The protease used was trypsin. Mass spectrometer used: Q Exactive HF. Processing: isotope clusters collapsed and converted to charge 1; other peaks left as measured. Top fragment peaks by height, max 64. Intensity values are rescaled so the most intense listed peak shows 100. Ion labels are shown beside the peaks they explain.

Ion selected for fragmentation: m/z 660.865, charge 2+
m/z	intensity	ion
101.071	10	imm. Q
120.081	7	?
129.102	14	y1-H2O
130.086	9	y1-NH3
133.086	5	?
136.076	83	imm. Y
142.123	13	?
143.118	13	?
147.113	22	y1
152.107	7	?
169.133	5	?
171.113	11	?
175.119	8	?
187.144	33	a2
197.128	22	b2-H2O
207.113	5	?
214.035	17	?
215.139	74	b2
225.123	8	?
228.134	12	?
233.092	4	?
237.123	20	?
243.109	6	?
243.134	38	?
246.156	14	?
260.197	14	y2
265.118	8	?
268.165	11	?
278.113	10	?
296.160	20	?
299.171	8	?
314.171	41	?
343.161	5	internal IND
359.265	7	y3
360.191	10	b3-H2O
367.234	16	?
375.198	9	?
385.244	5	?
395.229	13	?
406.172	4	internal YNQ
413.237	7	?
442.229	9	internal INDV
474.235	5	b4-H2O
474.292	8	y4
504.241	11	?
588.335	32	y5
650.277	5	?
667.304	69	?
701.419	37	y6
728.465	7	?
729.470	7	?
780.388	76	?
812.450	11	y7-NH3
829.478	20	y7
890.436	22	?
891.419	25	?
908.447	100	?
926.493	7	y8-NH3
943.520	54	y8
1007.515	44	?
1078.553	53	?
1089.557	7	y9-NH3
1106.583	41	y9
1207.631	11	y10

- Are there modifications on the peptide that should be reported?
  No, none to report.

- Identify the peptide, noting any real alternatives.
  LTYNQINDVIK
Match confidence: confident
Other possibilities: none

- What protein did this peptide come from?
  SKA complex subunit 1 (SKA1, Q96BD8), residues 156 to 166.

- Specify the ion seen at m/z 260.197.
  m/z 260.197 corresponds to y2, i.e. the last 2 residues (IK), charge 1+.